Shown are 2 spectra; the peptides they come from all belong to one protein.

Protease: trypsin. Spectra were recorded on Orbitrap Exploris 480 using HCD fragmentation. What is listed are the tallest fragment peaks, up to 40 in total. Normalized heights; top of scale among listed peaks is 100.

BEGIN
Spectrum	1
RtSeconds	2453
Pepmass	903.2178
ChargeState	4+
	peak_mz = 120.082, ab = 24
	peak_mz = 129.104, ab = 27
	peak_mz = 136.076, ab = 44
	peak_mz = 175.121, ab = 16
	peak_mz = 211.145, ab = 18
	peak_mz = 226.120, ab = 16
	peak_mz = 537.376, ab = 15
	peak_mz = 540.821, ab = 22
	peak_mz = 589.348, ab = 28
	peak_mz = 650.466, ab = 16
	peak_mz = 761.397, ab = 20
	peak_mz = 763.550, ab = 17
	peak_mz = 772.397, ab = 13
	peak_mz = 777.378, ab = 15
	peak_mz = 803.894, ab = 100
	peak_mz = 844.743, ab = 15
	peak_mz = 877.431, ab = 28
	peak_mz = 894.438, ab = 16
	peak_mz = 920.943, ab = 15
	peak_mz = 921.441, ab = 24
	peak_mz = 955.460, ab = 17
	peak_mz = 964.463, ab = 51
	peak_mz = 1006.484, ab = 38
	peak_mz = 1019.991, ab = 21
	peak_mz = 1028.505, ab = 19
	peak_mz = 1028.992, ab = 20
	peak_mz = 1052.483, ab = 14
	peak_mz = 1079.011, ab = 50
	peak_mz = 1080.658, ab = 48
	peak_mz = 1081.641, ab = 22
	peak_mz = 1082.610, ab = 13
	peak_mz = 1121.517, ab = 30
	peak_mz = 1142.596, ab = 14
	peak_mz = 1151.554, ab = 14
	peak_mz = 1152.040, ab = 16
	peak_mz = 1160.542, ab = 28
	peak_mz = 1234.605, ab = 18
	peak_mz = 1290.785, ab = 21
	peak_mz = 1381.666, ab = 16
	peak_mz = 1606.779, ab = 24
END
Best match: IPVKVLIDSDPLYTQSSFPQFLDGTATDEEKR
Match confidence: almost certain, 99%
Could also be: nothing close
Peak assignments: 803.894 [y14²⁺]; 964.463 [y17²⁺]; 1079.011 [y19²⁺]; 136.076 [imm(Y)]; 1006.484 [y9]; 1121.517 [y10]; 589.348 [b11²⁺]; 877.431 [y15²⁺]; 1160.542 [y20²⁺]; 921.441 [y16²⁺ isotope]; 120.082 [imm(F)]; 1606.779 [y14]; 540.821 [b10²⁺]; 1019.991 [y18-NH3²⁺]; 1290.785 [b12]; 1028.505 [y18²⁺]; 1234.605 [y11]; 211.145 [b2]; 763.550 [b7]; 955.460 [y17-H2O²⁺]; 226.120 [int. PQ]; 650.466 [b6]; 1152.040 [y20-NH3²⁺]; 175.121 [y1]; 1381.666 [y12]; 777.378 [y6]; 920.943 [y16²⁺]; 537.376 [b5]; 1151.554 [y20-H2O²⁺]

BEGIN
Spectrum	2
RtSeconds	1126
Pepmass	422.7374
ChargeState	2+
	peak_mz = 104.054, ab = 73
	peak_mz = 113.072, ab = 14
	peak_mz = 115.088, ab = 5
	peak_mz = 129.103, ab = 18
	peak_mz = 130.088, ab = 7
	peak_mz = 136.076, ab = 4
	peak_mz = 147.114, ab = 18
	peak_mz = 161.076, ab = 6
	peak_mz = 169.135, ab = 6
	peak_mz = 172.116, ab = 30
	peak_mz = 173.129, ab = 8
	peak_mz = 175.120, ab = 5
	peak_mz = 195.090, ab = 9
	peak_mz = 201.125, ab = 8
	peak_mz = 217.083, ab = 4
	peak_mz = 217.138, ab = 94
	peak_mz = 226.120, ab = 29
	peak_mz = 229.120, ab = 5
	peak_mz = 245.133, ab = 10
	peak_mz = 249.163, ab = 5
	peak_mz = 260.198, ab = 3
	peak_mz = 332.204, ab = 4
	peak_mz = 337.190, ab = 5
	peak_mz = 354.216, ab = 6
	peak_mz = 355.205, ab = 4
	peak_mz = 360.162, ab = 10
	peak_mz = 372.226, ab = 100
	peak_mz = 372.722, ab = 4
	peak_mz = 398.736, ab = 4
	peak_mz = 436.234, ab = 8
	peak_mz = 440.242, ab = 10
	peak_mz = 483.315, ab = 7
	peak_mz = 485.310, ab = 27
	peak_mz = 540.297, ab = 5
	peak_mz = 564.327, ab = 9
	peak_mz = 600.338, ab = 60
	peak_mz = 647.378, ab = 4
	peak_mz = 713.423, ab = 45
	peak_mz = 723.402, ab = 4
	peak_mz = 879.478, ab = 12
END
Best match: MLDLPQK
Match confidence: almost certain, 99%
Could also be: nothing close
Peak assignments: 372.226 [y3]; 217.138 [a2]; 104.054 [imm(M)]; 600.338 [y5]; 713.423 [y6]; 226.120 [int. PQ]; 485.310 [y4]; 129.103 [y1-H2O]; 147.114 [y1]; 360.162 [b3]; 245.133 [b2]; 201.125 [int. LD-CO]; 130.088 [y1-NH3]; 354.216 [y3-H2O]; 229.120 [int. LD]

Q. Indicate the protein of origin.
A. Glycosyltransferase family 1 protein (C3Y92_14530, A0A4P6HMC7, Solidesulfovibrio carbinolicus).

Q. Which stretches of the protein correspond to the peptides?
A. IPVKVLIDSDPLYTQSSFPQFLDGTATDEEKR (125-156), MLDLPQK (242-248).

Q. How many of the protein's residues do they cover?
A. Covered: 39 of 394 residues = 10%.